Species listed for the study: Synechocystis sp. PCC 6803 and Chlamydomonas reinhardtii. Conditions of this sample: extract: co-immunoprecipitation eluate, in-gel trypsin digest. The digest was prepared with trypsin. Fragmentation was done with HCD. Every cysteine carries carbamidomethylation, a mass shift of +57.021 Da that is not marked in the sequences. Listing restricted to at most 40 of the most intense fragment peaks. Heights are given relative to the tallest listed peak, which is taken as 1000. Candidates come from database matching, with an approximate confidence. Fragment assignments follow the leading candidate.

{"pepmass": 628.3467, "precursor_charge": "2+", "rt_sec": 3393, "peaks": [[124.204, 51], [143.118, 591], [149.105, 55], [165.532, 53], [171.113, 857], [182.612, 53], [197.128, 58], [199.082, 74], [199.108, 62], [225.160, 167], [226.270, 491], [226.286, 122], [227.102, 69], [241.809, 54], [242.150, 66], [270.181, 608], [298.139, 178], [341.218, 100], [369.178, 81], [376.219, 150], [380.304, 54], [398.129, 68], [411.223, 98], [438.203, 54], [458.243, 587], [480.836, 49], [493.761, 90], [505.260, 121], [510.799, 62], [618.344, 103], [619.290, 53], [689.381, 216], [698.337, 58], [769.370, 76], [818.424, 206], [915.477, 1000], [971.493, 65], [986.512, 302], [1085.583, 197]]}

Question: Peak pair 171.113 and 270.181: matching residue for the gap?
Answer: With a residue mass of 99.068, valine (V) matches the gap of 99.068.

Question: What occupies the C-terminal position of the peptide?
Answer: K, that is, lysine.

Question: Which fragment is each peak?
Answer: 376.219 [y(4)], 505.260 [y(5)], 618.344 [y(6)], 689.381 [y(7)], 818.424 [y(8)], 915.477 [y(9)], 458.243 [y(9) 2+], 986.512 [y(10)], 493.761 [y(10) 2+], 1085.583 [y(11)], 171.113 [b(2)], 270.181 [b(3)], 341.218 [b(4)], 143.118 [a(2)], 199.108 [int. PE-CO], 227.102 [int. PE], 298.139 [int. APE], 369.178 [int. APEA], 411.223 [int. PEAI]

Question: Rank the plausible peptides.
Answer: AVVAPEAIESAAK
Probability: 0.99

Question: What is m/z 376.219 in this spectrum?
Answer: m/z 376.219 represents y(4), namely the last 4 residues (SAAK), charge 1+.